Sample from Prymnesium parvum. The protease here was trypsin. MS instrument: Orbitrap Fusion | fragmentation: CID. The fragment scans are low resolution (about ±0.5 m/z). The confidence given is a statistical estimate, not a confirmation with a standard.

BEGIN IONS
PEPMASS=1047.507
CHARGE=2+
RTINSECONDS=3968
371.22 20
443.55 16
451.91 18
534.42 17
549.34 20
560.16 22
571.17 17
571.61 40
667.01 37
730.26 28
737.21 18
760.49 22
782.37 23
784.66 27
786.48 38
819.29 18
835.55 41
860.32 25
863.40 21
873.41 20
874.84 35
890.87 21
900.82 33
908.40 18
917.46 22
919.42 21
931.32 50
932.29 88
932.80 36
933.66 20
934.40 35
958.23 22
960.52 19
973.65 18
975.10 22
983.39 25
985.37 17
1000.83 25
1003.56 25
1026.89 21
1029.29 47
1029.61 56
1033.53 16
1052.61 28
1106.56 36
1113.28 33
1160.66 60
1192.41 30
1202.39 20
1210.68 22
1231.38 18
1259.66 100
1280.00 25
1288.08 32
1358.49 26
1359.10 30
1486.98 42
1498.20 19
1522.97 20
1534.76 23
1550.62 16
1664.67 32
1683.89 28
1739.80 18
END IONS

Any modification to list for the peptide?
Yes, the peptide is modified: carbamidomethylation on C5.

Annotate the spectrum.
y5 (560.16), y7 +TV (760.49), y8 +L (873.41), y11 +GDD (1160.66), y12 +V (1259.66), y13 +V (1359.10), y14 +Q (1486.98), b7 (835.55), b8 +V (934.40), b10 +GD (1106.56), b14 (1534.76), b8-NH3 (917.46), b9-H2O (973.65)

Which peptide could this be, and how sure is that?
FGKDC[Carbamidomethyl]QVVGDDLTVTNPTK
ID confidence: very strong

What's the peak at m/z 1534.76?
That's b14 at m/z 1534.76, in other words the first 14 residues (FGKDCQVVGDDLTV), charge 1+.